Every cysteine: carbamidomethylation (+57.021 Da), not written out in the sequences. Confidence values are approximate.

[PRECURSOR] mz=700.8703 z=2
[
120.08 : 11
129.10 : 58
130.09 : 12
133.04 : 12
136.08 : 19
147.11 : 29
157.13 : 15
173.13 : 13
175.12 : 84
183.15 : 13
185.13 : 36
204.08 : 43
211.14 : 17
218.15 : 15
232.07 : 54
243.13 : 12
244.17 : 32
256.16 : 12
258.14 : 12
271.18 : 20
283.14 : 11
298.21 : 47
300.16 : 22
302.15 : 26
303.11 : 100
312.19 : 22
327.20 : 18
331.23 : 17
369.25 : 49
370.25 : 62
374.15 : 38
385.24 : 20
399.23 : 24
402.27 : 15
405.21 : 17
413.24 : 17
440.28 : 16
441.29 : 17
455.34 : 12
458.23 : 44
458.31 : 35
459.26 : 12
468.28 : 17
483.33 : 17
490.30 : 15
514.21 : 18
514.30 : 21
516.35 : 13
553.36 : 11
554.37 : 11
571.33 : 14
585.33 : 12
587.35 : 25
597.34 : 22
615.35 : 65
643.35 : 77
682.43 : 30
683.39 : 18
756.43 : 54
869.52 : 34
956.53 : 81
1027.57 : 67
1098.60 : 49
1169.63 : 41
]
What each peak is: a1 at 133.04, y1 at 175.12, a2 at 204.08, b2 at 232.07, b3 at 303.11, b4 at 374.15, internal ASIL at 385.24, y4 at 458.23, b6-H2O at 514.21, y10^2 at 514.30, y6 at 643.35, y7 at 756.43, y8 at 869.52
Possible peptides:
* CAAAASILGKPADR (prob. 99%)
Elemental formula: C58H101N19O19S | Precursor mass error: +1.3 ppm | Order not fixed by the main ion series: C1-A2, A5-S6, G9-K10, P11-D13

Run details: The sample derives from Homo sapiens. The sample: clinical group: histologically normal; time: fetal; material: liver; extract: basic reversed-phase peptide fractionation; method: basic reversed-phase fractionation, LTQ Orbitrap Elite; fraction: 18. Peptide fragmentation: HCD.